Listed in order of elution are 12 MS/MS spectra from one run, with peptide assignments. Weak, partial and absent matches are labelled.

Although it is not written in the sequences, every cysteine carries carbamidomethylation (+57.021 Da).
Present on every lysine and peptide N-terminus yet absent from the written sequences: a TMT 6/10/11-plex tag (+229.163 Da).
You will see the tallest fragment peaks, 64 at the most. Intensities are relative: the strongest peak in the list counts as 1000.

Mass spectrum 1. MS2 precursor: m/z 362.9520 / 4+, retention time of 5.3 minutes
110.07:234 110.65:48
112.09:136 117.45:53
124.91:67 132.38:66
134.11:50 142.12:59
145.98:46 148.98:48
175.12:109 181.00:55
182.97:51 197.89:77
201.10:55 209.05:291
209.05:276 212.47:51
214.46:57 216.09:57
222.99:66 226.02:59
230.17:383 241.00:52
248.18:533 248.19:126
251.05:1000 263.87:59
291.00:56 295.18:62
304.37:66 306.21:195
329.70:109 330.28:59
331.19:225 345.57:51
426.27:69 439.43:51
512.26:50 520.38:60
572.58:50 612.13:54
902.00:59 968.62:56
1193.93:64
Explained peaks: no assignments
Candidate: none found

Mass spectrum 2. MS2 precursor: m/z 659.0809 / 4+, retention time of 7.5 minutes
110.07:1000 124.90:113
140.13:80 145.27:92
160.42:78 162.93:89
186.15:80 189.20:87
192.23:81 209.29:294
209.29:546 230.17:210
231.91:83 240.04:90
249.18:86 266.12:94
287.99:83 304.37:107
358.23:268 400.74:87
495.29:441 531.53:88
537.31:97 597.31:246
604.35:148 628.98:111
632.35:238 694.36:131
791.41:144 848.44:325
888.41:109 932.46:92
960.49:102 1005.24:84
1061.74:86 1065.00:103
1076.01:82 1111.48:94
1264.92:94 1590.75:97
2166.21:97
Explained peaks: no assignments
Candidate: no peptide assigned

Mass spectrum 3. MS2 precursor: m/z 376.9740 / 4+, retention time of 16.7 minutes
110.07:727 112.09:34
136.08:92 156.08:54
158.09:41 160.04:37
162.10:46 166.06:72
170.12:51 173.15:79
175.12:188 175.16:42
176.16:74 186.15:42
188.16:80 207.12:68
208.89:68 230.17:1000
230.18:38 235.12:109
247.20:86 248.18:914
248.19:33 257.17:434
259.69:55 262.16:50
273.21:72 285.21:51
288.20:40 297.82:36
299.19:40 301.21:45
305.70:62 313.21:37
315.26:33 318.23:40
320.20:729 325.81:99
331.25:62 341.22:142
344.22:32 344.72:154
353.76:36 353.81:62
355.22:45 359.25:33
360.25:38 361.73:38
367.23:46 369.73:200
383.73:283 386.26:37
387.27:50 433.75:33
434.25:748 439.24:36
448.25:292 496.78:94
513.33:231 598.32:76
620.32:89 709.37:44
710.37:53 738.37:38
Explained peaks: no assignments
Candidate: no peptide assigned

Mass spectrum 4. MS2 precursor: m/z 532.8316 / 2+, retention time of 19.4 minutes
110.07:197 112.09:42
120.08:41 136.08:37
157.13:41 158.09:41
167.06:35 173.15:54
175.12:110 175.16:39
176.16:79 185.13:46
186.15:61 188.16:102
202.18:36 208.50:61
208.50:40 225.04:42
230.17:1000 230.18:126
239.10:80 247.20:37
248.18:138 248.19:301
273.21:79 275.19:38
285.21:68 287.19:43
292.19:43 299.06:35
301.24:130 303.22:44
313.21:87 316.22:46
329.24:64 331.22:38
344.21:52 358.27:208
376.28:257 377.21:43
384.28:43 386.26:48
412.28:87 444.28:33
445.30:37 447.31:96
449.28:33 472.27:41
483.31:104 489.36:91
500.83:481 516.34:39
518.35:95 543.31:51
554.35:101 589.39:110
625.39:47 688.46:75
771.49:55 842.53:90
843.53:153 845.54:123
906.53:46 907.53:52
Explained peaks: no assignments
Candidate: unknown

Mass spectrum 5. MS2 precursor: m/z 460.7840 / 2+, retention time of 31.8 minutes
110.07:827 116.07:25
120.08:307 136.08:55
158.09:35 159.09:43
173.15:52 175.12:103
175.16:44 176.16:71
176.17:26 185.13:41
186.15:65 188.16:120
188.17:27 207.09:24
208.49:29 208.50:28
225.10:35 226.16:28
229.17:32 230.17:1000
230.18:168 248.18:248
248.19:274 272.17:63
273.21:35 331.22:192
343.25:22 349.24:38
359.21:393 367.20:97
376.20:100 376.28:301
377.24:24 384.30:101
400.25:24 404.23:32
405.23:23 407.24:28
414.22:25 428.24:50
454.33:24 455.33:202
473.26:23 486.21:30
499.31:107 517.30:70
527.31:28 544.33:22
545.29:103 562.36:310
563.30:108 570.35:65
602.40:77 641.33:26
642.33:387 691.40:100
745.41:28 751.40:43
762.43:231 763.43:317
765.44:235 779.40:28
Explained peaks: no assignments
Candidate: unknown

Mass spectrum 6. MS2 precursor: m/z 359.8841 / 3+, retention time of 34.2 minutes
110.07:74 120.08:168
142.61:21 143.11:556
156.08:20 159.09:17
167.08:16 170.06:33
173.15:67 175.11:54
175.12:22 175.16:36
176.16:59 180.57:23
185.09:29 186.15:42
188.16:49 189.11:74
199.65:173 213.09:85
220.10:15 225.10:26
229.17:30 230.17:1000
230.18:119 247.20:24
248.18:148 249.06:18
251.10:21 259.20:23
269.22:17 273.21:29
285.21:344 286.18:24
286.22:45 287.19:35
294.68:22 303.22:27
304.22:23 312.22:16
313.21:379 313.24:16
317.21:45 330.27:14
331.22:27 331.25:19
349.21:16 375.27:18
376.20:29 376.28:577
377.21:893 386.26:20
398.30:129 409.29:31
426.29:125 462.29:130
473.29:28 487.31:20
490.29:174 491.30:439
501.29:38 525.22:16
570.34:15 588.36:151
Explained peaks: no assignments
Candidate: unassigned

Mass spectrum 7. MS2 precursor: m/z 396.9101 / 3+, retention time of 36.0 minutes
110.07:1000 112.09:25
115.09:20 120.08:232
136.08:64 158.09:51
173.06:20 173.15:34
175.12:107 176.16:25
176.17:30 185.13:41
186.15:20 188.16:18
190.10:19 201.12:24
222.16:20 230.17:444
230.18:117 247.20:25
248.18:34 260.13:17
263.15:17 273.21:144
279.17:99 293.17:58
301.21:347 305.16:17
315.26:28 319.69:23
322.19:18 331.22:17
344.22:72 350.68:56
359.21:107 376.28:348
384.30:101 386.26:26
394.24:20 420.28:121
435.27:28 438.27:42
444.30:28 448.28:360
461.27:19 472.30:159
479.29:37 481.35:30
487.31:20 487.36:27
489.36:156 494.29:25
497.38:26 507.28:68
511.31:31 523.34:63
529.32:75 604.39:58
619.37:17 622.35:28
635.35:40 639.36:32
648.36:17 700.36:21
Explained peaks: no assignments
Candidate: none found

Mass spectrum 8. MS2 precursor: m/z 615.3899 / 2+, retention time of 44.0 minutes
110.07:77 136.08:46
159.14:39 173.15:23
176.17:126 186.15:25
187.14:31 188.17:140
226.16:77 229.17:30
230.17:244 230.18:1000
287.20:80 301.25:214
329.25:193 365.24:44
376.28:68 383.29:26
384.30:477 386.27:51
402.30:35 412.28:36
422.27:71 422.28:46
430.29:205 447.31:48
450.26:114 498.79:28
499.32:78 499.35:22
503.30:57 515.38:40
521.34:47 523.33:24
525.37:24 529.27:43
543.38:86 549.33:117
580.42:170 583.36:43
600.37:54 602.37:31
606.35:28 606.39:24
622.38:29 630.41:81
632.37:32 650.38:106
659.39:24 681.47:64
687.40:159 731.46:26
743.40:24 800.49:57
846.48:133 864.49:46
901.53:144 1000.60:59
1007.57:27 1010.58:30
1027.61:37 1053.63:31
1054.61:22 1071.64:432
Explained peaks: no assignments
Candidate: unidentified

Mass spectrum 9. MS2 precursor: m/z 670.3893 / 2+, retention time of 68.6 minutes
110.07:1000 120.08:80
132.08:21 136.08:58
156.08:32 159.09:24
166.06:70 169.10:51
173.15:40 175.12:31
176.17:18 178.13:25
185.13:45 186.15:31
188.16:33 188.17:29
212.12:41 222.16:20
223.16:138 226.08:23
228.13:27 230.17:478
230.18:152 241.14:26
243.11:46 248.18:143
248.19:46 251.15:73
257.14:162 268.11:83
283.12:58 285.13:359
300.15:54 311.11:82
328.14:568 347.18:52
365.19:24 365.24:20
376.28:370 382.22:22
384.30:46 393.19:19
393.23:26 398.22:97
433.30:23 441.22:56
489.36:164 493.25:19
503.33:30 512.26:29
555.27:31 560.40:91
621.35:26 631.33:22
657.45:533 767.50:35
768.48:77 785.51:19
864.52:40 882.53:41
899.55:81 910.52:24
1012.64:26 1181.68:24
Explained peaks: no assignments
Candidate: not identified

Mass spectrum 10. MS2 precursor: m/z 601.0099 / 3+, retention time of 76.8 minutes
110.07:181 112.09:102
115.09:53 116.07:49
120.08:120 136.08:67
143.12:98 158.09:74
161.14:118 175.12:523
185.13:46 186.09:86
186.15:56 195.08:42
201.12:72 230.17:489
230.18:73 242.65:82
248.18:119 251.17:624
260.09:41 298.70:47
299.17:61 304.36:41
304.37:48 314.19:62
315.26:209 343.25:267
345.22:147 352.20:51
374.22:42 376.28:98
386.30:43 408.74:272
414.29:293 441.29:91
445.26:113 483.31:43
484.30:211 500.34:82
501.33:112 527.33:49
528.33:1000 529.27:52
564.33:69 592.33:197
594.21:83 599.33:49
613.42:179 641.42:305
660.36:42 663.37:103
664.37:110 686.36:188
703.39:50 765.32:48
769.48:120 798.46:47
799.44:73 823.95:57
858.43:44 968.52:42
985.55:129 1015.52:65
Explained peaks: no assignments
Candidate: no peptide assigned

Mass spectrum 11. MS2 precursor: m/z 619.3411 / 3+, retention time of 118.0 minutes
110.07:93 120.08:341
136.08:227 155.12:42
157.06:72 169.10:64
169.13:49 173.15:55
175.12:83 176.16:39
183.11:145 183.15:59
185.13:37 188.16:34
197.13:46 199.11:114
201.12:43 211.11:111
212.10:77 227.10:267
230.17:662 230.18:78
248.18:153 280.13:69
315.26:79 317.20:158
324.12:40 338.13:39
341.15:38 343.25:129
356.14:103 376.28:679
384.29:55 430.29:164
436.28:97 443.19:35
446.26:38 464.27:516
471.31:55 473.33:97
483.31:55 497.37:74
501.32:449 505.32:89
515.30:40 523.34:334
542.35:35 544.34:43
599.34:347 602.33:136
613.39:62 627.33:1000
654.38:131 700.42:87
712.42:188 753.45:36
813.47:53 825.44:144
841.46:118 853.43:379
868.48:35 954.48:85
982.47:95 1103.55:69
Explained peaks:
120.08 → imm. F
230.17 → whole tag
315.26 → a1
341.15 → internal-PNE
343.25 → b1
376.28 → y1
430.29 → b2
473.33 → a3
483.31 → b3-H2O
501.32 → b3
523.34 → y2
654.38 → y3
712.42 → b5
753.45 → y4
813.47 → a6
841.46 → b6
868.48 → y5
1103.55 → b8
Candidate: ISAPNEFDVMFK
Posterior probability: 99%
Molecular formula: C80[13C]8H136N16[15N]2O23S; Error: +3.2 ppm; Intensity explained: 39%

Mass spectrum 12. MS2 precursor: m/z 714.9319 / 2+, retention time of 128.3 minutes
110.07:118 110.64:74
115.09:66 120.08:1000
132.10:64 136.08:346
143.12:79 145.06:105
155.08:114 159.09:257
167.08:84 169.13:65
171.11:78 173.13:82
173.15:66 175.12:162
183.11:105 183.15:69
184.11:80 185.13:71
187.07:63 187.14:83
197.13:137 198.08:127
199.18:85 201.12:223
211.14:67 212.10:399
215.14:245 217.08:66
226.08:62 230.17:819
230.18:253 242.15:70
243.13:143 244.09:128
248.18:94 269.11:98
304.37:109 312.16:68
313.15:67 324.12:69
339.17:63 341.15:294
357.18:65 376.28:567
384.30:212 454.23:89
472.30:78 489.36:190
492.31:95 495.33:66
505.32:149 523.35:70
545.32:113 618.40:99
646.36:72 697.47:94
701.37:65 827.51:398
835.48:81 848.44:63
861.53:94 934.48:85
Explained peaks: no assignments
Candidate: unidentified

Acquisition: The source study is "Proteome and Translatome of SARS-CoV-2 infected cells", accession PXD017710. Sampled organism(s): Homo sapiens. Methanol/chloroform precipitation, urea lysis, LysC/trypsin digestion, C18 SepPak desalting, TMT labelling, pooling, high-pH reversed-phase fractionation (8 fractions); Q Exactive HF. For digestion, trypsin was used. Instrument: Q Exactive HF; fragmentation: HCD.